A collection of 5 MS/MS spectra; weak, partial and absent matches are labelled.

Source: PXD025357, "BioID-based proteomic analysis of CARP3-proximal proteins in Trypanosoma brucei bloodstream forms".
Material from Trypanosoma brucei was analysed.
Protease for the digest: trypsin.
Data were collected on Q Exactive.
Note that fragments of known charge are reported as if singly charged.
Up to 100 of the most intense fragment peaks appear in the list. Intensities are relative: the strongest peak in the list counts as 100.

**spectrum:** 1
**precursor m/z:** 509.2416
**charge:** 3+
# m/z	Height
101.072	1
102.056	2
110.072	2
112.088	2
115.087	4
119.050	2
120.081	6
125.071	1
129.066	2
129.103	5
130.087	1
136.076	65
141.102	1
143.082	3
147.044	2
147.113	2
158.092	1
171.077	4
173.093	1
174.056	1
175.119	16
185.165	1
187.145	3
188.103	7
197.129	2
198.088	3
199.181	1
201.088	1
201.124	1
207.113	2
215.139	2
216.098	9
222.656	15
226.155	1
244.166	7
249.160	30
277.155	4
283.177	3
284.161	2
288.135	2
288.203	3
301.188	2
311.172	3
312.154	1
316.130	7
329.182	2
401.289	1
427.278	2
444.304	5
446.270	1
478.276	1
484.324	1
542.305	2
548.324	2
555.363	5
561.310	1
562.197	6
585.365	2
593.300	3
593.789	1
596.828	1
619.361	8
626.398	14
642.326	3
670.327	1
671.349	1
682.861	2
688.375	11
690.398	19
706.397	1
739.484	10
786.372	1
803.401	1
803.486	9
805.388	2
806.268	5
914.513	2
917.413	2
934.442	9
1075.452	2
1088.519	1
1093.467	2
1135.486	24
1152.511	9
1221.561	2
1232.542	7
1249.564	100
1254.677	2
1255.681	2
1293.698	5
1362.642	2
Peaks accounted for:
175.119: y_1 +R
444.304: y_3 +IR
222.656: y_3 2+
688.375: y_5 +ED
803.401: y_6 +D
934.442: y_7 +M
1152.511: y_8 +W[+31.9898]
1249.564: y_9 +P
1362.642: y_10 +L
277.155: b_2 +YL
158.092: y_1-NH3
427.278: y_3-NH3
542.305: y_4-NH3
671.349: y_5-NH3
786.372: y_6-NH3
917.413: y_7-NH3
1135.486: y_8-NH3
1232.542: y_9-NH3
249.160: a_2
288.135: int PW[+31.9898]-CO
316.130: int PW[+31.9898]
562.197: int PW[+31.9898]MD
806.268: int PW[+31.9898]MDED
102.056: imm E
112.088: imm R-NH3
136.076: imm Y
Shortlist:
* YLPW[+31.9898]MDEDIRR: 90%

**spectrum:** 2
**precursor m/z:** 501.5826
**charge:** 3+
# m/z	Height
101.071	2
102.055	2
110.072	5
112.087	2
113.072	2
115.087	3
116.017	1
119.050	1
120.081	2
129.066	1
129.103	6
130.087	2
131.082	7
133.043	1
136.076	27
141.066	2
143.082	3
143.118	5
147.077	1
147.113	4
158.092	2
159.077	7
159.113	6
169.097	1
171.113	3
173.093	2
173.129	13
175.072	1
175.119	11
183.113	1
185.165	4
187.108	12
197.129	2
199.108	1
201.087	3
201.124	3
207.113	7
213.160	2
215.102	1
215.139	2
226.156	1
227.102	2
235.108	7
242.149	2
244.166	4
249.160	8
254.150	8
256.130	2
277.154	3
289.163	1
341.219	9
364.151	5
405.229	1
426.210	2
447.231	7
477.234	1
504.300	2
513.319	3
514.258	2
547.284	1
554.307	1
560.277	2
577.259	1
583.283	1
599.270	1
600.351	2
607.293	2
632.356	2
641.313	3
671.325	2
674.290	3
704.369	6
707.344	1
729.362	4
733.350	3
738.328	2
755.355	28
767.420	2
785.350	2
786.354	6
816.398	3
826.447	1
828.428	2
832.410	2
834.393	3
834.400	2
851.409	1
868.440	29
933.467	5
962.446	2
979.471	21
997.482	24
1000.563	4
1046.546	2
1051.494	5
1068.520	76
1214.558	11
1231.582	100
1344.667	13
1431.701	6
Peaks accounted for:
175.119: y_1 +R
289.163: y_2 +N
447.231: y_4 +GT
641.313: y_5 +H[+57.0215]
755.355: y_6 +N
868.440: y_7 +I
997.482: y_8 +E
1068.520: y_9 +A
1231.582: y_10 +Y
1344.667: y_11 +I
1431.701: y_12 +S
159.077: b_2 +AS
158.092: y_1-NH3
738.328: y_6-NH3
851.409: y_7-NH3
426.210: y_7-NH3 2+
979.471: y_8-H2O
1051.494: y_9-NH3
607.293: y_10-H2O 2+
707.344: y_12-H2O 2+
141.066: b_2-H2O
254.150: b_3-H2O
131.082: a_2
244.166: a_3
173.093: int AE-CO
173.129: int SI-CO
183.113: int SI-H2O
201.087: int AE
201.124: int SI
207.113: int YA-CO
235.108: int YA
249.160: int IY-CO
277.154: int IY
364.151: int YAE
477.234: int IYAE
102.055: imm E
110.072: imm H
112.087: imm R-NH3
136.076: imm Y
Shortlist:
* ASIYAEINH[+57.0215]GTNR: 75%

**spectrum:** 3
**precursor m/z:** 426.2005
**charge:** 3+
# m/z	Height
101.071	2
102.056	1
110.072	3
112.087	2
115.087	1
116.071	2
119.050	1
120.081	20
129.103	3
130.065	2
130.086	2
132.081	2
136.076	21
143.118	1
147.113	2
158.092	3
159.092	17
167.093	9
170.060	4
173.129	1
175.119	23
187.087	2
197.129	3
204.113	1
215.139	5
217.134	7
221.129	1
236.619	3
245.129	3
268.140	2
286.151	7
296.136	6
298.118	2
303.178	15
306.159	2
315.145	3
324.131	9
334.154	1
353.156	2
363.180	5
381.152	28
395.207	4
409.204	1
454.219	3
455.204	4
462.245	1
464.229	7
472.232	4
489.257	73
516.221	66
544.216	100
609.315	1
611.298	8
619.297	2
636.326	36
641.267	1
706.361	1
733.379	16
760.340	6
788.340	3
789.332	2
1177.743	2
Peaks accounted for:
175.119: y_1 +R
303.178: y_2 +Q
489.257: y_3 +W
245.129: y_3 2+
636.326: y_4 +F
733.379: y_5 +P
324.131: b_2 +H[+57.0215]E
381.152: b_3 +G
544.216: b_4 +Y
641.267: b_5 +P
788.340: b_6 +F
158.092: y_1-NH3
286.151: y_2-NH3
472.232: y_3-NH3
236.619: y_3-NH3 2+
619.297: y_4-NH3
167.093: a_1
296.136: a_2
353.156: a_3
516.221: a_4
760.340: a_6
306.159: int FW-CO
315.145: int WQ
334.154: int FW
101.071: imm Q
102.056: imm E
110.072: imm H
112.087: imm R-NH3
120.081: imm F
136.076: imm Y
159.092: imm W
Shortlist:
* H[+57.0215]EGYPFWQR: 45%
* [+57.0215]-HEGYPFWQR: 25%
* HE[+57.0215]GYPFWQR: 5%
Localization is not certain.

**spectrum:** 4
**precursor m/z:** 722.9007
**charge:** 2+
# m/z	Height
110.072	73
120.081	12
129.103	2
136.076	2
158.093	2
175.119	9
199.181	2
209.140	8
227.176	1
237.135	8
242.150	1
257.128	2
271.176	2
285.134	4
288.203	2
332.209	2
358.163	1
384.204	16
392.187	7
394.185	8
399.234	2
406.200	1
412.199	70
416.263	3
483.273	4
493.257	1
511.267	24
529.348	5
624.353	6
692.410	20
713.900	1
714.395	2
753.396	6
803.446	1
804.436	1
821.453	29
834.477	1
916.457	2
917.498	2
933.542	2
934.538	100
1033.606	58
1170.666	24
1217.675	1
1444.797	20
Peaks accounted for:
175.119: y_1 +R
288.203: y_2 +L
416.263: y_3 +Q
529.348: y_4 +L
692.410: y_5 +Y
821.453: y_6 +E
934.538: y_7 +L
1033.606: y_8 +V
1170.666: y_9 +H
412.199: b_3 +[+27.9949]-VFH
511.267: b_4 +V
624.353: b_5 +L
753.396: b_6 +E
916.457: b_7 +Y
158.093: y_1-NH3
271.176: y_2-NH3
399.234: y_3-NH3
803.446: y_6-H2O
257.128: b_2-H2O
394.185: b_3-H2O
493.257: b_4-H2O
384.204: a_3
483.273: a_4
713.900: precursor-H2O 2+
714.395: precursor-NH3 2+
1444.797: precursor
209.140: int HV-CO
237.135: int HV
242.150: int LQ
285.134: int FH
406.200: int LEY
110.072: imm H
120.081: imm F
136.076: imm Y
Shortlist:
* [+27.9949]-VFHVLEYLQLR: 85%

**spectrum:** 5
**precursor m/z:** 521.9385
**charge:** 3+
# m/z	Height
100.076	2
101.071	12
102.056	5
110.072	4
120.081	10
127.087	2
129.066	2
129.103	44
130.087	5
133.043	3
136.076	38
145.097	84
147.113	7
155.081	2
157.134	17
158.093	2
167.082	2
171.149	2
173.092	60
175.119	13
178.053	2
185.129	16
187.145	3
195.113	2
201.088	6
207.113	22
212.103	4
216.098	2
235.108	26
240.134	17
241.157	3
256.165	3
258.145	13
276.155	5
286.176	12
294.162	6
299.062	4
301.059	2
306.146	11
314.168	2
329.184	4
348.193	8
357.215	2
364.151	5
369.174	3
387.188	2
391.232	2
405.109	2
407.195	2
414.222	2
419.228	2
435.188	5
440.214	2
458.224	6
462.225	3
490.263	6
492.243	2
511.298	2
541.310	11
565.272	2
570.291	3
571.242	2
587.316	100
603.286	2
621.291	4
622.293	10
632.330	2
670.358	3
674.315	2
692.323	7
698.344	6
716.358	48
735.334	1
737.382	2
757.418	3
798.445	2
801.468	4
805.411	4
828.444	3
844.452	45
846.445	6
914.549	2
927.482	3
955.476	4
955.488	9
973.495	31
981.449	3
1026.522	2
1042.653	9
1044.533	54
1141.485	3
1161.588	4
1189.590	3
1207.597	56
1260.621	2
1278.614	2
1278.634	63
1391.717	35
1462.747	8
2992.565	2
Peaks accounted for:
175.119: y_1 +R
490.263: y_4 +SS[+27.9949]L
587.316: y_5 +P
294.162: y_5 2+
716.358: y_6 +E
844.452: y_7 +K
973.495: y_8 +E
1044.533: y_9 +A
1207.597: y_10 +Y
1278.634: y_11 +A
1391.717: y_12 +I
1462.747: y_13 +A
173.092: b_2 +TA
286.176: b_3 +I
357.215: b_4 +A
1161.588: b_11
158.093: y_1-NH3
570.291: y_5-NH3
698.344: y_6-H2O
414.222: y_7-NH3 2+
955.488: y_8-H2O
1026.522: y_9-H2O
1189.590: y_10-H2O
1260.621: y_11-H2O
155.081: b_2-H2O
145.097: a_2
157.134: int AI-CO
185.129: int AI
201.088: int AE
207.113: int AY-CO
235.108: int AY
240.134: int EK-H2O
256.165: int AIA
258.145: int EK
306.146: int AYA
329.184: int AEK
348.193: int IAY
364.151: int YAE
369.174: int EKE-H2O
387.188: int EKE
419.228: int AIAY
435.188: int AYAE
458.224: int AEKE
492.243: int YAEK
102.056: imm E
136.076: imm Y
Shortlist:
* TAIAYAEKEPSS[+27.9949]LR: 60%
* TAIAYAEKEPS[+27.9949]SLR: 25%
Localization is not certain.